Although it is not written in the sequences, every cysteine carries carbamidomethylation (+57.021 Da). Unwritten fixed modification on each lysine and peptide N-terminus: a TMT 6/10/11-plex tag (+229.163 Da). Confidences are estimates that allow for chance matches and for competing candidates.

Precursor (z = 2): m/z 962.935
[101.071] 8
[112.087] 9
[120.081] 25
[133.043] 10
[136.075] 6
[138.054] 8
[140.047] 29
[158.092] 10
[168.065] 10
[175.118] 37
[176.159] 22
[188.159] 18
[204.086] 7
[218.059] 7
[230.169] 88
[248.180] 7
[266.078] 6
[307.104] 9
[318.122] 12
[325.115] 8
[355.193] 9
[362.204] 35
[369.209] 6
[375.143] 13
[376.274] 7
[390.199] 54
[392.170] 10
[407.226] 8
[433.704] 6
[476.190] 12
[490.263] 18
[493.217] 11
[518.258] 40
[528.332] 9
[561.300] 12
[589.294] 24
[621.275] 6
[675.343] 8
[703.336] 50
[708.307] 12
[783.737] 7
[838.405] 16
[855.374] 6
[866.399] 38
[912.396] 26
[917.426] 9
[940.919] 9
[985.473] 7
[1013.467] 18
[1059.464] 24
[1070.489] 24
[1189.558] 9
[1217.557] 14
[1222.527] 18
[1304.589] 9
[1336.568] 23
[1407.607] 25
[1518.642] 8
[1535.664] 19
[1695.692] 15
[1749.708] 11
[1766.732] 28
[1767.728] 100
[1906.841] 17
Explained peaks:
ion	m/z
y1 +R	175.118
y3 +GC	392.170
y4 +T	493.217
y5 +Q	621.275
y6 +S	708.307
y7 +F	855.374
y8 +G	912.396
y9 +F	1059.464
y10 +Y	1222.527
y11 +N	1336.568
y12 +A	1407.607
y13 +Q	1535.664
b1 +C	390.199
b2 +Q	518.258
b3 +A	589.294
b4 +N	703.336
b5 +Y	866.399
b6 +F	1013.467
b7 +G	1070.489
b8 +F	1217.557
b9 +S	1304.589
y1-NH3	158.092
y2-NH3	318.122
y3-NH3	375.143
y4-NH3	476.190
y13-NH3	1518.642
a1	362.204
a2	490.263
a3	561.300
a4	675.343
a5	838.405
a6	985.473
a8	1189.558
int. GC	218.059
Imm-Q	101.071
Imm-R-NH3	112.087
Imm-F	120.081
Imm-C(cam)	133.043
Imm-Y	136.075
intact tag	230.169
Top hit: CQANYFGFSQTGCR (prob. 0.99)
Modified residues: only the fixed ones
Molecular formula: C79[13C]4H122N23[15N]O25S2
Calculated mass: 1923.8559 Da
Share of listed intensity explained: 69%
Cleavages seen: 12 of 13
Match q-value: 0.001
From protein: Laminin subunit gamma-1 (NEMVEDRAFT_v1g119462, A7SIF3)
Precursor neutral mass: 1923.855 Da

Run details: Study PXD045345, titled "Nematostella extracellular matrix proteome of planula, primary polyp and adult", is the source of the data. Sample source (organism): Nematostella vectensis. The sample: material: decellularized mesoglea (extracellular matrix). The peptides result from digestion with trypsin. The instrument was Q Exactive.